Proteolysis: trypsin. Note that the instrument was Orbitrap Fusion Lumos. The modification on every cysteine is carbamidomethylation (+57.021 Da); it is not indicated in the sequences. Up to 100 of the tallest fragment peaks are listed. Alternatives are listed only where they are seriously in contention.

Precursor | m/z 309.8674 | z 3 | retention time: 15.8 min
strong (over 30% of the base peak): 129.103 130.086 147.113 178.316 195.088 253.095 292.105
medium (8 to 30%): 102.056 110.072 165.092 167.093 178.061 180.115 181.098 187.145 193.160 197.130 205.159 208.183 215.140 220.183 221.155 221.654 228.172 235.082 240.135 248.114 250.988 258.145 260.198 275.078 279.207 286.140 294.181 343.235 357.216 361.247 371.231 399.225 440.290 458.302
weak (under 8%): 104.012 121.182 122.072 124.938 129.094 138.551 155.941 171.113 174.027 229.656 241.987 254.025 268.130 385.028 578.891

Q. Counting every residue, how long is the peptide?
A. Length: 8 residues.

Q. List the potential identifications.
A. VKELPTLK [very high]

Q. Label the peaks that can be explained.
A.
| m/z | ion |
|---|---|
| 129.103 | y1-H2O |
| 147.113 | y1 |
| 130.086 | y1-NH3 |
| 343.235 | y3-H2O |
| 361.247 | y3 |
| 260.198 | y2 |
| 357.216 | b3 |
| 228.172 | b2 |
| 440.290 | y4-H2O |
| 102.056 | E immonium |
| 458.302 | y4 |
| 229.656 | y4++ |

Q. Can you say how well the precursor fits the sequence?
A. +0.3 ppm, based on a calculated m/z of 309.8673.